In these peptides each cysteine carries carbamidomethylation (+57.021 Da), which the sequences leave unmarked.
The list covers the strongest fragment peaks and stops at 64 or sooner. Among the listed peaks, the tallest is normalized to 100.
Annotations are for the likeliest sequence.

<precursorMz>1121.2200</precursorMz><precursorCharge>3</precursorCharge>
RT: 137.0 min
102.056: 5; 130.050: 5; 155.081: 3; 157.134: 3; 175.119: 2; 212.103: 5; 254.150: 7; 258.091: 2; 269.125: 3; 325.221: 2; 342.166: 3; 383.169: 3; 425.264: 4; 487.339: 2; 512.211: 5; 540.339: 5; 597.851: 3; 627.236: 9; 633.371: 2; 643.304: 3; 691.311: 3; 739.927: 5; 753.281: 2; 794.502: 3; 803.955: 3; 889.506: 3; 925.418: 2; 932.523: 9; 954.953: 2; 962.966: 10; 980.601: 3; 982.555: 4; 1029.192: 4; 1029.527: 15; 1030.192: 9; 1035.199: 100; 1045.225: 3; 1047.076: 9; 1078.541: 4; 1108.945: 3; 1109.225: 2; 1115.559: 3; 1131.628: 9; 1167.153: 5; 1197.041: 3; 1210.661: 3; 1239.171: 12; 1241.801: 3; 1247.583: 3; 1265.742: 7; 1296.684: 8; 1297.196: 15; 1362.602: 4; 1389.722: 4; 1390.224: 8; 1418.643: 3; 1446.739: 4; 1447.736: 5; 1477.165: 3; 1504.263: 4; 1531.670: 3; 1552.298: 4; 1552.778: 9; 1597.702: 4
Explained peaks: 175.12: y1 +R | 425.26: y3 +HL | 794.50: y6 +LQK | 980.60: y8 +SV | 540.34: y9++ +V | 597.85: y10++ +D | 1265.74: y11 +A | 633.37: y11++ | 739.93: y13++ +NV | 803.96: y14++ +Q | 932.52: y17++ +SAV | 1131.63: y21++ | 1167.15: y22++ +A | 1210.66: y23++ +S | 1239.17: y24++ +G | 1296.68: y25++ +D | 1389.72: y27++ +GE | 1446.74: y29++ +GG | 1552.30: y32++ +PGG | 1035.20: y32+++ | 130.05: b1 +(ac)-S | 102.06: a1 | 1115.56: parent-NH3+++ | 212.10: int. PGG | 269.13: int. PGGG | 383.17: int. PGGGGG | 1297.20: y25++ 13C | 1390.22: y27++ 13C
Likeliest peptide: (ac)-SEPGGGGGEDGSAGLEVSAVQNVADVSVLQKHLR (fairly high, 90%)
Modifications: acetylation on the N-terminus
Calculated mass: 3360.6546 Da
Error: -4.9 ppm
Explained intensity: 61%
Bonds covered: 19 of 33
Species: Homo sapiens
Precursor neutral mass: 3360.638 Da
Residues whose order the peaks leave open: P3-G5, G8-E9, G14-V17, S18-V20, N22-V23, S27-V28, L29-K31, H32-L33

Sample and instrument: The biological source of the sample is Homo sapiens. Experimental condition: strain: K562; material: cytoplasmic fraction; extract: total protein; method: nanoLC-MS/MS Q Exactive Plus, data-dependent. Digestion enzyme: trypsin. MS2 fragmentation method: HCD.